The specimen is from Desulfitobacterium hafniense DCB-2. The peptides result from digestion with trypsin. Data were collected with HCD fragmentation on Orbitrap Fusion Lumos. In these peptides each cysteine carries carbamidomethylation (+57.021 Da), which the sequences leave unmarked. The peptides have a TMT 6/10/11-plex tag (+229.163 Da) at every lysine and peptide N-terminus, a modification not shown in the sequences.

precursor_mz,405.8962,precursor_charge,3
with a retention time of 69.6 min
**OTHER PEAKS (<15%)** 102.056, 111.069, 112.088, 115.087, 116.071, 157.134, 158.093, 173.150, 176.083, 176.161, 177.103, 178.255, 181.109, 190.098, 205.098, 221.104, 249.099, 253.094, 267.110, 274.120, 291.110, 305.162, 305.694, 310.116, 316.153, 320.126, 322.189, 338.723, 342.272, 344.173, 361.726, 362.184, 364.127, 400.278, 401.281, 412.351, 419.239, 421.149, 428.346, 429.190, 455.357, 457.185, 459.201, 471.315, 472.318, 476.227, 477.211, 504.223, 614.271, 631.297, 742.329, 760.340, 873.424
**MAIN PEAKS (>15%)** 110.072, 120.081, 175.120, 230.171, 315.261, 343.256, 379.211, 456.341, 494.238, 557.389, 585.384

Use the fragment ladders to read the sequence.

The precursor, m/z 405.8962 with charge state 3+, has neutral mass 1214.667 Da.

The y-ion series, read from the C-terminus, with a start of 19.018 (water plus a proton):
y1 175.120: +156.102 = R
y2 322.189: +147.069 = F
y3 379.211: +57.022 = G
y4 494.238: +115.027 = D
y5 631.297: +137.059 = H
y6 760.340: +129.043 = E
y7 873.424: +113.084 = L/I
End of the y ladder to MH+: 342.25 = L/I with the terminal +229.16

b series, read from the N-terminus, starting from a proton (1.007):
b1 343.256: +342.249 = L/I with the terminal +229.16
b2 456.341: +113.085 = L/I
b3 585.384: +129.043 = E

The peptide comes out as ILEHDGFR, calculated mass 1214.661 Da. Note that the steps do not separate L from I.

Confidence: near certain
Peak identities: 175.120 (y1), 322.189 (y2), 379.211 (y3), 494.238 (y4), 631.297 (y5), 316.153 (y5++), 760.340 (y6), 873.424 (y7), 343.256 (b1), 456.341 (b2), 585.384 (b3), 361.726 (b4++), 419.239 (b5++), 158.093 (y1-NH3), 305.162 (y2-NH3), 362.184 (y3-NH3), 476.227 (y4-H2O), 477.211 (y4-NH3), 614.271 (y5-NH3), 742.329 (y6-H2O), 315.261 (a1), 428.346 (a2), 557.389 (a3), 177.103 (int(GF-CO)), 205.098 (int(GF)), 249.099 (int(EH-H2O)), 253.094 (int(HD)), 267.110 (int(EH)), 310.116 (int(HDG)), 320.126 (int(DGF)), 457.185 (int(HDGF)), 102.056 (imm(E)), 110.072 (imm(H)), 112.088 (imm(R-NH3)), 120.081 (imm(F)), 230.171 (tag ion)